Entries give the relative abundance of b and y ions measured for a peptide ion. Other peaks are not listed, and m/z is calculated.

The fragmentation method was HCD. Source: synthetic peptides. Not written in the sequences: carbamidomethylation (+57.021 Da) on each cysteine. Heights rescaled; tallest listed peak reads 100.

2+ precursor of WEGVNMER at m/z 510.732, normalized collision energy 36
705.3348 ... 100 y6
834.3774 ... 55 y7
175.1190 ... 25 y1
549.2449 ... 22 y4
648.3134 ... 11 y5
316.1292 ... 7 b2
435.2020 ... 7 y3
304.1616 ... 5 y2
373.1506 ... 4 b3

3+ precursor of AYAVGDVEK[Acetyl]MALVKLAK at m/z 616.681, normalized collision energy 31
722.4156 ... 100 y13²⁺
807.4684 ... 92 y15²⁺
235.1077 ... 85 b2
771.9498 ... 63 y14²⁺
306.1448 ... 40 b3
873.5590 ... 29 y8
636.3914 ... 26 y11²⁺
742.5186 ... 26 y7
459.3289 ... 24 y4
1043.6646 ... 23 y9
1172.7072 ... 23 y10
147.1128 ... 17 y1
218.1499 ... 15 y2
586.8572 ... 13 y10²⁺
331.2340 ... 12 y3
693.9049 ... 12 y12²⁺
671.4814 ... 10 y6
558.3973 ... 9 y5
522.3359 ... 5 y9²⁺
1443.8240 ... 5 y13

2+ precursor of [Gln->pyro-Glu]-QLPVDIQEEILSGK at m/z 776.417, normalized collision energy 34
1131.5892 ... 100 y10
291.1663 ... 79 y3
903.4782 ... 74 y8
404.2504 ... 69 y4
536.2715 ... 50 b5
322.1761 ... 46 b3
775.4196 ... 46 y7
204.1343 ... 37 y2
1016.5623 ... 36 y9
664.3588 ... 33 y12²⁺
517.3344 ... 30 y5
646.3770 ... 23 y6
1230.6576 ... 22 y11
147.1128 ... 19 y1
421.2445 ... 11 b4
649.3555 ... 11 b6
225.1234 ... 7 b2

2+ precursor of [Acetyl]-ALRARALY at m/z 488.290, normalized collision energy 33
593.3406 ... 100 y5
182.0812 ... 89 y1
305.6928 ... 64 b5²⁺
397.7534 ... 54 b7²⁺
341.2114 ... 40 b6²⁺
375.2245 ... 32 y6²⁺
295.1652 ... 19 y2
383.2401 ... 16 b3
522.3035 ... 12 y4
227.1390 ... 9 b2
431.7665 ... 8 y7²⁺
454.2773 ... 5 b4

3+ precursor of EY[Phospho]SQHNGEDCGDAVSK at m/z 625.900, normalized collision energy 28
576.2988 ... 100 y6
851.3564 ... 93 y8
234.1448 ... 74 y2
736.3294 ... 64 y7
752.3101 ... 54 y14²⁺
404.2504 ... 32 y4
644.7648 ... 28 y12²⁺
368.6683 ... 25 y7²⁺
873.8249 ... 21 y15²⁺
1037.4204 ... 21 y10
426.1818 ... 20 y8²⁺
519.2773 ... 19 y5
147.1128 ... 16 y1
333.2133 ... 16 y3
373.0795 ... 11 b2
1151.4634 ... 11 y11
736.7247 ... 9 b12²⁺
980.3989 ... 8 y9
420.1396 ... 7 b6²⁺
570.6851 ... 6 b9²⁺
725.2291 ... 6 b5
363.1182 ... 3 b5²⁺
772.2432 ... 3 b13²⁺
1025.3361 ... 3 b8
448.6504 ... 2 b7²⁺
513.1716 ... 2 b8²⁺
708.7941 ... 2 y13²⁺
839.2720 ... 2 b6
896.2935 ... 2 b7
1140.3629 ... 2 b9